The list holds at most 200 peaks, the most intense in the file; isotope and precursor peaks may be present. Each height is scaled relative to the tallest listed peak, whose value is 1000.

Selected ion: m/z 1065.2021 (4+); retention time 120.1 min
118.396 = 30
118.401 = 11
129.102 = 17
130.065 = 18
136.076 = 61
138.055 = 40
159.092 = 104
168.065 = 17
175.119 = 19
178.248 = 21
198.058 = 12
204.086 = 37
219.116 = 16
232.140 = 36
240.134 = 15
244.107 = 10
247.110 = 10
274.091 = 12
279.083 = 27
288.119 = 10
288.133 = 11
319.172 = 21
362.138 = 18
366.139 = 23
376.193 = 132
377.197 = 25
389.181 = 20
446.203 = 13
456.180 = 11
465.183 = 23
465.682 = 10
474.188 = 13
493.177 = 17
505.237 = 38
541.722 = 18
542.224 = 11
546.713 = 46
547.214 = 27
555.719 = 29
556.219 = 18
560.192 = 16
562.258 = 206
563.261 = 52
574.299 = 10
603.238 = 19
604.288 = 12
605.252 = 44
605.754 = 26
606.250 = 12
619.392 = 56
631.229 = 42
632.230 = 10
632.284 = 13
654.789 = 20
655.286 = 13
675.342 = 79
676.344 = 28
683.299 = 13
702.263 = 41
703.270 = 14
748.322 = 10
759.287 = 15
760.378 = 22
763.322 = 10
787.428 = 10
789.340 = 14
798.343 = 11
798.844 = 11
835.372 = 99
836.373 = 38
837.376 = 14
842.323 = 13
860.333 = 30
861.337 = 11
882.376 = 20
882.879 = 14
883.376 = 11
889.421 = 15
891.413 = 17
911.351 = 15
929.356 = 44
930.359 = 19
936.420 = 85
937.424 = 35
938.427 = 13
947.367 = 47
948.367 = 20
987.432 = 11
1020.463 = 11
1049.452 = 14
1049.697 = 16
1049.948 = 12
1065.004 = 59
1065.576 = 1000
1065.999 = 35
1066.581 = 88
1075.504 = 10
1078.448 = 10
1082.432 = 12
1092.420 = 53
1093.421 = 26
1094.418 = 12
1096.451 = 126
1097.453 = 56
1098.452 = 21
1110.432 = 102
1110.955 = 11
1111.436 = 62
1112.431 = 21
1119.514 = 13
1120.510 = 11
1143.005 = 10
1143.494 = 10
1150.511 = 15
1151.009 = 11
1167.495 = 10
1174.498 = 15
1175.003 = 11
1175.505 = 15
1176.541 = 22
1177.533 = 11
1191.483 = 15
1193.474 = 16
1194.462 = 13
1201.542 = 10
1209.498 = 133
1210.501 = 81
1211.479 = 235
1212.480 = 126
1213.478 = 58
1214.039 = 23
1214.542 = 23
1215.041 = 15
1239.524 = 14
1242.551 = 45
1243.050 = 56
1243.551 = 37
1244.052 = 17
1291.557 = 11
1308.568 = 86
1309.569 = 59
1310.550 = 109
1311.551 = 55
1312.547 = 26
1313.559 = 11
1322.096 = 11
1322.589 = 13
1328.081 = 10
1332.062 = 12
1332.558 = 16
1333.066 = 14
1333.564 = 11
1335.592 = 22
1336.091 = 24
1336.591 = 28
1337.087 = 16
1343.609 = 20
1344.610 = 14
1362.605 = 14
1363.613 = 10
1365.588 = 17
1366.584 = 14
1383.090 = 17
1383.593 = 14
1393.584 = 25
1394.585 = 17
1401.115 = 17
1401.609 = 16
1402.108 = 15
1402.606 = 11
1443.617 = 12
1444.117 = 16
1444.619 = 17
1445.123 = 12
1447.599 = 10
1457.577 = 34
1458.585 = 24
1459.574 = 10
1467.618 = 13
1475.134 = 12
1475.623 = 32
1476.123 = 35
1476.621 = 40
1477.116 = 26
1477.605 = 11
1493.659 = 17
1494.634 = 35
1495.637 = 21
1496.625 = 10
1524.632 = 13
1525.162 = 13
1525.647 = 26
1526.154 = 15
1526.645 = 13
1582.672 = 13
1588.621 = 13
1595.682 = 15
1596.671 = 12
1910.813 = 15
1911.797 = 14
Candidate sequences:
  C(cam)FDHAAGTSYVVGETWEKPYQGWMM(ox)VDC(cam)TC(cam)LGEGSGR [probable, 95%]
Modified residues: carbamidomethylation on C1, oxidation on M25, carbamidomethylation on C28 and carbamidomethylation on C30
Share of listed intensity explained: 67%
Bond coverage: 29 of 36
From protein: Fibronectin (FN1, P02751)
Location: 186-222
Taxon: Homo sapiens
Measured neutral mass: 4256.779 Da
Residues the ladder does not order: C1-H4, W16-E17, K18-Q21
Fragment matches:
- 1211.479: y(11)
- 562.258: y(6)
- 1209.498: b(11)
- 376.193: y(4)
- 1096.451: y(10)
- 1212.480: y(11) iso1
- 1310.550: y(12)
- 159.092: imm. W
- 1110.432: b(10)
- 835.372: y(8)
- 1308.568: b(12)
- 936.420: y(9)
- 1210.501: b(11) iso1
- 675.342: y(7)
- 1111.436: b(10) iso1
- 136.076: imm. Y
- 1309.569: b(12) iso1
- 1213.478: y(11) iso2
- 1243.050: b(22)^2 iso1
- 1097.453: y(10) iso1
- 1311.551: y(12) iso1
- 1092.420: b(10)-H2O
- 563.261: y(6) iso1
- 947.367: b(9)
- 546.713: b(10)-H2O^2
- 1242.551: b(22)^2
- 605.252: b(11)^2
- 929.356: b(9)-H2O
- 631.229: b(5)
- 702.263: b(6)
- 1476.621: y(25)^2 iso2
- 505.237: y(5)
- 836.373: y(8) iso1
- 1243.551: b(22)^2 iso2
- 232.140: y(2)
- 1476.123: y(25)^2 iso1
- 937.424: y(9) iso1
- 1494.634: b(14)
- 1457.577: y(13)
- 1475.623: y(25)^2
- 860.333: b(8)
- 555.719: b(10)^2
- 676.344: y(7) iso1
- 1336.591: b(23)^2 iso2
- 547.214: b(10)-H2O^2 iso1
- 279.083: internal-MM(ox)
- 1093.421: b(10)-H2O iso1
- 1477.116: y(25)^2 iso3
- 605.754: b(11)^2 iso1
- 1312.547: y(12) iso2
- 377.197: y(4) iso1
- 1393.584: y(13)-CH4SO
- 1336.091: b(23)^2 iso1
- 1458.585: y(13) iso1
- 1214.542: b(21)^2 iso1
- 1214.039: b(21)^2
- 465.183: b(9)-H2O^2
- 1335.592: b(23)^2
- 319.172: y(3)
- 1495.637: b(14) iso1
- 1112.431: b(10) iso2
- 1098.452: y(10) iso2
- 948.367: b(9) iso1
- 389.181: internal-PYQ
- 654.789: b(12)^2
- 882.376: b(16)-H2O^2
- 175.119: y(1)
- 603.238: a(5)
- 930.359: b(9)-H2O iso1
- 362.138: internal-M(ox)VD
- 556.219: b(10)^2 iso1
- 493.177: internal-MM(ox)VD
- 1244.052: b(22)^2 iso3
- 1444.619: y(25)-CH4SO^2 iso2
- 1394.585: y(13)-CH4SO iso1
- 1401.115: b(24)^2
- 1365.588: b(13)
- 1444.117: y(25)-CH4SO^2 iso1
- 1193.474: y(11)-H2O
- 1337.087: b(23)^2 iso3
- 1401.609: b(24)^2 iso1
- 219.116: internal-M(ox)V-CO
- 560.192: b(4)
- 1332.558: y(22)^2 iso1
- 1191.483: b(11)-H2O
- 1595.682: b(15)
- 1175.505: y(20)^2 iso2
- 759.287: b(7)
- 1174.498: y(20)^2
- 1402.108: b(24)^2 iso2
- 1215.041: b(21)^2 iso2
- 1910.813: b(17)
- 882.879: b(16)-H2O^2 iso1
- 703.270: b(6) iso1
- 789.340: b(15)-H2O^2
- 1366.584: b(13) iso1
- 1333.066: y(22)^2 iso2
- 837.376: y(8) iso2
- 1588.621: y(14)
- 632.284: internal-PYQGW
- 1194.462: y(11)-NH3
- 655.286: b(12)^2 iso1
- 474.188: b(9)^2
- 1525.162: y(26)^2
- 842.323: b(8)-H2O
- 683.299: b(13)^2
- 938.427: y(9) iso2
- 1524.632: y(14)-CH4SO
- 446.203: internal-PYQG
- 1332.062: y(22)^2
- 1082.432: a(10)
- 1094.418: b(10)-H2O iso2
- 1443.617: y(25)-CH4SO^2
- 1445.123: y(25)-CH4SO^2 iso3
- 1313.559: y(12) iso3
- 1333.564: y(22)^2 iso3
- 1175.003: y(20)^2 iso1
- 798.343: b(15)^2
- 1402.606: b(24)^2 iso3
- 861.337: b(8) iso1
- 883.376: b(16)-H2O^2 iso2
- 798.844: b(15)^2 iso1
- 288.133: internal-TW
- 632.230: b(5) iso1
- 288.119: internal-GET
- 1078.448: y(10)-H2O
- 763.322: internal-PYQGWM
- 247.110: internal-M(ox)V
- 465.682: b(9)-H2O^2 iso1
- 244.107: internal-GW

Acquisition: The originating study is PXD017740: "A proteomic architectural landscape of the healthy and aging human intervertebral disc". This sample is of Homo sapiens origin. Sample details: material: intervertebral disc; extract: 4M guanidine hydrochloride extract, tryptic peptides; fraction: high pH reversed-phase fraction 2. Proteins were subjected to digestion with trypsin. Note that the data were acquired on Orbitrap Fusion Lumos with HCD fragmentation.